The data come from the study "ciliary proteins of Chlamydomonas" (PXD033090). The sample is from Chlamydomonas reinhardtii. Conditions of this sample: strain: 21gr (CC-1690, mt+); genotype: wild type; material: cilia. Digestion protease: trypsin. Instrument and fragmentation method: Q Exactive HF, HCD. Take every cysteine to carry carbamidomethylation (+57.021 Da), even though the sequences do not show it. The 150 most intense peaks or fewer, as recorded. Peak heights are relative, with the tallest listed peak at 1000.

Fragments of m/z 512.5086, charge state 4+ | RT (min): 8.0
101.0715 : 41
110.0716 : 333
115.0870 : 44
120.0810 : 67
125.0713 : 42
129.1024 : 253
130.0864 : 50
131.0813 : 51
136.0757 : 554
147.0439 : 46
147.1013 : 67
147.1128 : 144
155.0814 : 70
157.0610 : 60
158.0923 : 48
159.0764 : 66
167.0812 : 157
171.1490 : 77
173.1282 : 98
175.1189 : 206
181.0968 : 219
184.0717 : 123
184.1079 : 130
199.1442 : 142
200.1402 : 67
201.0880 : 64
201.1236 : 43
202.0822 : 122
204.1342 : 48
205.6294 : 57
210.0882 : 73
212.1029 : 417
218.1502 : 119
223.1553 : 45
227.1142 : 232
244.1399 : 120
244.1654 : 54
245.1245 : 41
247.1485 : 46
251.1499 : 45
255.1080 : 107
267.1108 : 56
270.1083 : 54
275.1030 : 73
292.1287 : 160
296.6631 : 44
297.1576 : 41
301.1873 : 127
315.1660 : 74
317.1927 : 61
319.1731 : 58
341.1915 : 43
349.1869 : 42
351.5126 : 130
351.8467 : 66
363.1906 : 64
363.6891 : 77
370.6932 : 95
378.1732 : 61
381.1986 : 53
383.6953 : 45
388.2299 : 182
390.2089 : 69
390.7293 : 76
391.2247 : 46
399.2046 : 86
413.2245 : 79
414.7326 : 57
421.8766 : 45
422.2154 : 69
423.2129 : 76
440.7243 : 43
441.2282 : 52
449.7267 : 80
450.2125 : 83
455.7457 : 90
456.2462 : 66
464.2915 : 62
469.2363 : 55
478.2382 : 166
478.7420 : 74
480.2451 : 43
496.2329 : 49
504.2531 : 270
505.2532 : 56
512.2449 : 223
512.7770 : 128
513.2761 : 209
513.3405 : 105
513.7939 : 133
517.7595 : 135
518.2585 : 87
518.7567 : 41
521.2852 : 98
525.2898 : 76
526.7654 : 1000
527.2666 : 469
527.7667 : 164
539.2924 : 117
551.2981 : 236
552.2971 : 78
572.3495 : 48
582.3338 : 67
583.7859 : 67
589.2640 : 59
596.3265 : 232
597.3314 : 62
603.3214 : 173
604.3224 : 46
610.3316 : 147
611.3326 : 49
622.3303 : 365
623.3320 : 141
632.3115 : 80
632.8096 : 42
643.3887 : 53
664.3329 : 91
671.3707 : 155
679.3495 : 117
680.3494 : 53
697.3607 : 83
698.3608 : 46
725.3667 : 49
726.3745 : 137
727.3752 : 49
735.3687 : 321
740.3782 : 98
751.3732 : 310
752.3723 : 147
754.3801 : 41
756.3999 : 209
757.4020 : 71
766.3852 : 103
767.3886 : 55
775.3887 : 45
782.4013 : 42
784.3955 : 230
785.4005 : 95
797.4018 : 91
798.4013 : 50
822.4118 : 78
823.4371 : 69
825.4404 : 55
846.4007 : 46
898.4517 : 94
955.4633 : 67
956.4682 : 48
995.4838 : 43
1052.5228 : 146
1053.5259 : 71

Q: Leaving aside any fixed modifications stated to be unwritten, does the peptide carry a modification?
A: No.

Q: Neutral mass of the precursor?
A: 2046.005 Da. Working: subtract the proton mass 1.00728 from the m/z, then multiply by 4.

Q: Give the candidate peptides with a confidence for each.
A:
- SRPPTASSPNPGTGHVNAGSR (99%)

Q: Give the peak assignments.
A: y11++ at 526.7654, y11++ M+1 at 527.2666, Imm-H at 110.0716, y5+ at 504.2531, b2-NH3+ at 227.1142, b8+ at 784.3955, a8+ at 756.3999, y1+ at 175.1189, y6+ at 603.3214, y10++ at 478.2382, y11++ M+2 at 527.7667, b6+ at 610.3316, y11+ at 1052.5228, y11-H2O++ at 517.7595, y11+++ at 351.5126, b2+ at 244.1399, b7-H2O+ at 679.3495, b5+ at 539.2924, b8-H2O+ at 766.3852, b5-H2O+ at 521.2852, y7+ at 740.3782, b8+ M+1 at 785.4005, y7++ at 370.6932, y9+ at 898.4517, y8+ at 797.4018, y11-H2O++ M+1 at 518.2585, y8++ at 399.2046, internal PGTGH at 450.2125, b7+ at 697.3607, y13++ at 632.3115, y9++ at 449.7267, y10++ M+1 at 478.7420, a8+ M+1 at 757.4020, y11+ M+1 at 1053.5259, y4+ at 390.2089, internal HVNA at 422.2154, y10+ at 955.4633, y12++ at 583.7859, a6+ at 582.3338, y11+++ M+1 at 351.8467, y3+ at 319.1731, y5+ M+1 at 505.2532, b8-H2O+ M+1 at 767.3886, y10-H2O++ at 469.2363, b7-H2O+ M+1 at 680.3494, b9++ at 441.2282, y8+ M+1 at 798.4013, b6+ M+1 at 611.3326, y1-NH3+ at 158.0923, y10+ M+1 at 956.4682, y6+ M+1 at 604.3224, b7+ M+1 at 698.3608, y13+++ at 421.8766, b8-H2O++ at 383.6953, b6-H2O++ at 296.6631, b3+ at 341.1915, b10+ at 995.4838, y9-H2O++ at 440.7243, y13++ M+1 at 632.8096, b7++ at 349.1869, y2-NH3+ at 245.1245, y11-H2O++ M+2 at 518.7567, b6-NH3++ at 297.1576
Apparently also in the isolation window: LSNIAHNVR, charge 2, m/z 512.29; its peaks: b2+ at 201.1236, b3+ at 315.1660, y3+ at 388.2299, y4+ at 525.2898, y5+ at 596.3265